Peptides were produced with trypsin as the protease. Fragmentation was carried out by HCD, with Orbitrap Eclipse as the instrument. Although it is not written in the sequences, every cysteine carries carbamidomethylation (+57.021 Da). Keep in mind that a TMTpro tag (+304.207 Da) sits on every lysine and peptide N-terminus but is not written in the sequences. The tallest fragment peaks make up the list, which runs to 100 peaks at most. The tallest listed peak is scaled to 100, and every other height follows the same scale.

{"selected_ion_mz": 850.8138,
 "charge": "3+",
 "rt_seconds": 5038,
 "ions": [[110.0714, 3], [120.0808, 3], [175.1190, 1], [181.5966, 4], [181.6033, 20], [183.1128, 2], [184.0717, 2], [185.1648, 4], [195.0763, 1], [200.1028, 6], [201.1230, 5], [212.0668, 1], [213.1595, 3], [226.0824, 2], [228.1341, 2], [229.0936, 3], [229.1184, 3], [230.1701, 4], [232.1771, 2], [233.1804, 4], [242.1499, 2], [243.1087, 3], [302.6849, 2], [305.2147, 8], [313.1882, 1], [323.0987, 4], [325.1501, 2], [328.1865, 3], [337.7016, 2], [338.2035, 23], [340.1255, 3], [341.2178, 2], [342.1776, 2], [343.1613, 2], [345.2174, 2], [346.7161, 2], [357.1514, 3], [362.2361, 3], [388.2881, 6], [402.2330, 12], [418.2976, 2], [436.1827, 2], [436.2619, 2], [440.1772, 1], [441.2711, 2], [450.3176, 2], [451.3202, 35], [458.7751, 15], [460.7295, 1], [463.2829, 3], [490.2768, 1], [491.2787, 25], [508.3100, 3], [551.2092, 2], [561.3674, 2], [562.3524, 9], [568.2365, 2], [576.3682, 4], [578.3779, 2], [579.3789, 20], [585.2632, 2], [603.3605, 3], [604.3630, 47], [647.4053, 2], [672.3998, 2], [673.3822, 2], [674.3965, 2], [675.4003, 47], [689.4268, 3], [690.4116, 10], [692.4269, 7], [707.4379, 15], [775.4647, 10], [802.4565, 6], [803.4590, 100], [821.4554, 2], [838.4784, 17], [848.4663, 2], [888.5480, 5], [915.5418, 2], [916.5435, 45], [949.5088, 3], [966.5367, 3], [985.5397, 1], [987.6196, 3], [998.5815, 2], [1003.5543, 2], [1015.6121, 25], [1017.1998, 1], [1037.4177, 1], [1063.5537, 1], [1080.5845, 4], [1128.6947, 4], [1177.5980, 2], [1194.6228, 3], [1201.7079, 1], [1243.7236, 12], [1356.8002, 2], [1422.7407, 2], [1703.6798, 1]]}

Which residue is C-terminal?
The residue is lysine (K).

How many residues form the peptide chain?
17 residues.

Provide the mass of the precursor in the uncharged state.
It comes to 2549.420 Da, via (m/z − 1.00728) × 3.

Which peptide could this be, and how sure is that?
GELAQLVIDLNNQMQQK - high

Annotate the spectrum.
451.32 [y1]; 579.38 [y2]; 707.44 [y3]; 838.48 [y4]; 966.54 [y5]; 1080.58 [y6]; 1194.62 [y7]; 1422.74 [y9]; 362.24 [b1]; 491.28 [b2]; 604.36 [b3]; 675.40 [b4]; 803.46 [b5]; 916.54 [b6]; 1015.61 [b7]; 1128.69 [b8]; 1243.72 [b9]; 1356.80 [b10]; 561.37 [y2-H2O]; 562.35 [y2-NH3]; 689.43 [y3-H2O]; 690.41 [y3-NH3]; 821.46 [y4-NH3]; 949.51 [y5-NH3]; 1063.55 [y6-NH3]; 1177.60 [y7-NH3]; 998.58 [b7-NH3]; 463.28 [a2]; 576.37 [a3]; 647.41 [a4]; 775.46 [a5]; 888.55 [a6]; 987.62 [a7]; 185.16 [int(LV-CO)]; 200.10 [int(AQ)]; 201.12 [int(ID-CO)]; 213.16 [int(LV)]; 228.13 [int(LN)]; 229.09 [int(NN)]; 229.12 [int(ID)]; 242.15 [int(QL)]; 243.11 [int(NQ)]; 313.19 [int(LAQ)]; 328.19 [int(VID)]; 341.22 [int(QLV)]; 342.18 [int(LNN)]; 343.16 [int(DLN)]; 357.15 [int(NNQ)]; 441.27 [int(LVID)]; 305.21 [cleaved tag]

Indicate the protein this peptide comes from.
Autophagy-related protein 16-1 (Atg16l1, Q8C0J2), residues 104 to 120.

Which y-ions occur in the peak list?
y1, y2, y3, y4, y5, y6, y7 and y9.

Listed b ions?
b1, b2, b3, b4, b5, b6, b7, b8, b9 and b10.